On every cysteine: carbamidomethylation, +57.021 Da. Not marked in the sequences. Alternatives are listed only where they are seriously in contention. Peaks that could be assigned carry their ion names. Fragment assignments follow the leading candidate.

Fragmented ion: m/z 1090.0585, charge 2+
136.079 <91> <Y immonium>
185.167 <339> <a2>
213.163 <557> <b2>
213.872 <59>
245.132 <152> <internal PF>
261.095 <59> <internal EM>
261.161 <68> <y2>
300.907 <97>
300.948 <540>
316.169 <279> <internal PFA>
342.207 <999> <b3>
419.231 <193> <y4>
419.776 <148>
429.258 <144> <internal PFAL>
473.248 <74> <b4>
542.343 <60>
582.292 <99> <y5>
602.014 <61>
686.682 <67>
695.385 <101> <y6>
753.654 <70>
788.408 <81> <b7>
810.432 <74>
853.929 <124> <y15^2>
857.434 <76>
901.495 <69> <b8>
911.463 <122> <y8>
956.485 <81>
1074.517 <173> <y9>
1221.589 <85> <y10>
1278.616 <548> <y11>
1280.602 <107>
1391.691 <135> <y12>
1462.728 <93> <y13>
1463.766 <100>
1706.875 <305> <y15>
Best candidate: LVEMPFALGFYTDLYSANK
Probability: 99%
Alternative assignments: none close
Modifications: none
Matched intensity: 76%
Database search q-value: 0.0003
Measured neutral mass: 2178.102 Da

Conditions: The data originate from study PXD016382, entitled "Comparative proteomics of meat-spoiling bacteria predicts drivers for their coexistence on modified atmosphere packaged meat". Digested with trypsin. MS instrument: Q Exactive HF-X | fragmentation: HCD.